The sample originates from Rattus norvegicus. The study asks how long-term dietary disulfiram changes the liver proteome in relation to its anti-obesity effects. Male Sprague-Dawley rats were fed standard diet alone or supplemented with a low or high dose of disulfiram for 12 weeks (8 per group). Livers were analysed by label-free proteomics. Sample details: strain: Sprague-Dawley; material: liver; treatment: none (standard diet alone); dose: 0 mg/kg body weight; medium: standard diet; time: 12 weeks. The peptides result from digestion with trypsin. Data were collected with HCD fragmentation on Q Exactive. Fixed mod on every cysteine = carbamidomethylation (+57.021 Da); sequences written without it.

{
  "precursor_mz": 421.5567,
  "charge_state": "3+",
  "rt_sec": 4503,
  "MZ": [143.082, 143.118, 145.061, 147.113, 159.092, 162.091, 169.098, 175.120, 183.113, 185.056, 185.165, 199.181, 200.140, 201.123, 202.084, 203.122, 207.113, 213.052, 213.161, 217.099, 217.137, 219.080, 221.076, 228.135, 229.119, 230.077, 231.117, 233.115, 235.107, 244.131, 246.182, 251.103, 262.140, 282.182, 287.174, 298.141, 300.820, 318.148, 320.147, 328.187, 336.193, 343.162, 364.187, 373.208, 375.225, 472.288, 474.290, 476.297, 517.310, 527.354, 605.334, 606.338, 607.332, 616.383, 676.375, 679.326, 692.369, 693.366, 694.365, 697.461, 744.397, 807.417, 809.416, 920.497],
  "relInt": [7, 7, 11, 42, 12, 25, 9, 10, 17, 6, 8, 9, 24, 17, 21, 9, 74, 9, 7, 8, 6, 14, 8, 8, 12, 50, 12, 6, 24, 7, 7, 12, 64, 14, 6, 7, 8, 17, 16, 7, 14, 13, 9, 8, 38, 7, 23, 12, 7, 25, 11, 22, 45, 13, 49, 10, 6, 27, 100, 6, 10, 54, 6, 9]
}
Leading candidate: LDNLMFRPEK (99%)
PTMs: none
Molecular formula: C56H91N15O16S
Calculated mass: 1261.6489 Da
Share of listed intensity explained: 17%
Neutral mass: 1261.648 Da
Order not shown by the fragments: L1-D2, F6-R7, P8-E9
Assignments:
147.113	y1
373.208	y3
676.375	y5
807.417	y6
920.497	y7
229.119	b2
343.162	b3
201.123	a2